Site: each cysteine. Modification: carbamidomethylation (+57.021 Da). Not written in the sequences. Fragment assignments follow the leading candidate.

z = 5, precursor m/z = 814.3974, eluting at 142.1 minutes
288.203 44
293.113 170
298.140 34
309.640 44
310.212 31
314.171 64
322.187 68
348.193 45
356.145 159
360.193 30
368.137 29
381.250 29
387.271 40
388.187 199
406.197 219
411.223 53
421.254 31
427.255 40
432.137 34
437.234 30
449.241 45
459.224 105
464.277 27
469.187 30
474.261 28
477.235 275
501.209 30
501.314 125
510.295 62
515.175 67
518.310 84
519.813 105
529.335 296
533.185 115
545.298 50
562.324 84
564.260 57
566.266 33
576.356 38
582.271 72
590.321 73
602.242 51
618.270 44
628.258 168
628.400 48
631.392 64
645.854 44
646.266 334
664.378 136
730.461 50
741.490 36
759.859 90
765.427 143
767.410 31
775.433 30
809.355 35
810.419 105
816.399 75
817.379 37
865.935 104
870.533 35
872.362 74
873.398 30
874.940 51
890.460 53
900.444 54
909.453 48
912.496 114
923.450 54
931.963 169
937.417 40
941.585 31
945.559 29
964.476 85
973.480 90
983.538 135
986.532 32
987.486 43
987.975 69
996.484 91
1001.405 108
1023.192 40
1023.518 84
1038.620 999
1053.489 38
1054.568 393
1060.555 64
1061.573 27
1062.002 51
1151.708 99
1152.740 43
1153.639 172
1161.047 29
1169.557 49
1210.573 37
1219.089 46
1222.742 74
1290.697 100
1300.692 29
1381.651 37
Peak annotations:
m/z 288.203: y2
m/z 387.271: y3
m/z 501.314: y4
m/z 664.378: y5
m/z 765.427: y6
m/z 912.496: y7
m/z 983.538: y8
m/z 1054.568: y9
m/z 1153.639: y10
m/z 1290.697: y11
m/z 645.854: y11++
m/z 810.419: y14++
m/z 874.940: y15++
m/z 931.963: y16++
m/z 996.484: y17++
m/z 1062.002: y18++
m/z 1169.557: y20++
m/z 1219.089: y21++
m/z 1023.192: y27+++
m/z 432.137: b3
m/z 533.185: b4
m/z 646.266: b5
m/z 872.362: b7
m/z 1001.405: b8
m/z 501.209: b8++
m/z 1381.651: b12
m/z 759.859: b13++
m/z 816.399: b14++
m/z 865.935: b15++
m/z 909.453: b16++
m/z 973.480: b17++
m/z 923.450: y16-NH3++
m/z 987.486: y17-H2O++
m/z 987.975: y17-NH3++
m/z 1053.489: y18-NH3++
m/z 1210.573: y21-NH3++
m/z 368.137: b3-CH4SO
m/z 469.187: b4-CH4SO
m/z 515.175: b4-H2O
m/z 582.271: b5-CH4SO
m/z 628.258: b5-H2O
m/z 900.444: b16-H2O++
m/z 964.476: b17-H2O++
m/z 310.212: PVL internal
m/z 322.187: LAH internal
m/z 356.145: PEE internal
m/z 381.250: PVLA internal
m/z 421.254: VLAH internal
m/z 518.310: PVLAH internal
m/z 631.392: PVLAHI internal
m/z 1023.518: y27+++ isotope
Peptide candidates: {"M[Oxidation]M[Oxidation]HTIPEEPVLAHIVSQMENESNQHVAAFTYNVLR": "99%"}
Precursor error: +4.1 ppm; Intensity explained: 52%; Backbone bonds with an ion: 25 of 34; Observed mass: 4066.951 Da
Likely co-fragmented peptide: EYLALPAEIVPATIK/2 at m/z 814.47, with b2 293.113, b3 406.197, b4 477.235, y5 529.335, b5 590.321, y6 628.400, y7 741.490, y8 870.533, y10 1038.620, y11 1151.708, y12 1222.742

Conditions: The study covers Caenorhabditis elegans and Homo sapiens. Peptides were produced with trypsin as the protease. For these measurements the instrument was Q Exactive HF and fragmentation was done by HCD.